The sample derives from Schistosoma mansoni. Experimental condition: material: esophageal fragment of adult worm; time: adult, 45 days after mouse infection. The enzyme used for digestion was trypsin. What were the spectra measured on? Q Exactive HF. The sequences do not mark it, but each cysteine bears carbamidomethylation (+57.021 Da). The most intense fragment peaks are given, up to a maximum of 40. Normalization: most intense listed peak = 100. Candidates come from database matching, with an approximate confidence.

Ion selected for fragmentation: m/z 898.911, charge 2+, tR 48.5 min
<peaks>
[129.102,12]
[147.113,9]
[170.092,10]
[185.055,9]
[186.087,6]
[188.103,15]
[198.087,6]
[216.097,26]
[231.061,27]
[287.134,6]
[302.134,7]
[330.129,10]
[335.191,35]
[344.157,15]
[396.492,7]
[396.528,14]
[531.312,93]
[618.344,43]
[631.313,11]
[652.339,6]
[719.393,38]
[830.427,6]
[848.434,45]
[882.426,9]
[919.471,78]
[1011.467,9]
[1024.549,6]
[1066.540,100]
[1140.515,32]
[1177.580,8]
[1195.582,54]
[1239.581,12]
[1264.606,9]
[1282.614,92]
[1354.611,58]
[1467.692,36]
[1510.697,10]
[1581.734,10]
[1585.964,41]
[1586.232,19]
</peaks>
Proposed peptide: N(deam)DVGQSEFAETSPVSTK [98%]
Elemental formula: C75H117N19O32
Explained intensity: 73%
Cleavages seen: 12 of 16
Order taken from the database: N1-D2, G4-Q5, P13-V14, S15-T16
Matched peaks: 129.10 y1-H2O, 147.11 y1, 186.09 internal GQ, 188.10 internal QS-CO, 198.09 internal QS-H2O, 216.10 internal QS, 231.06 b2, 302.13 a3, 330.13 b3, 335.19 y3, 531.31 y5, 618.34 y6, 719.39 y7, 830.43 y8-H2O, 848.43 y8, 919.47 y9, 1066.54 y10, 1177.58 y11-H2O, 1195.58 y11, 1264.61 y12-H2O, 1282.61 y12, 1467.69 y14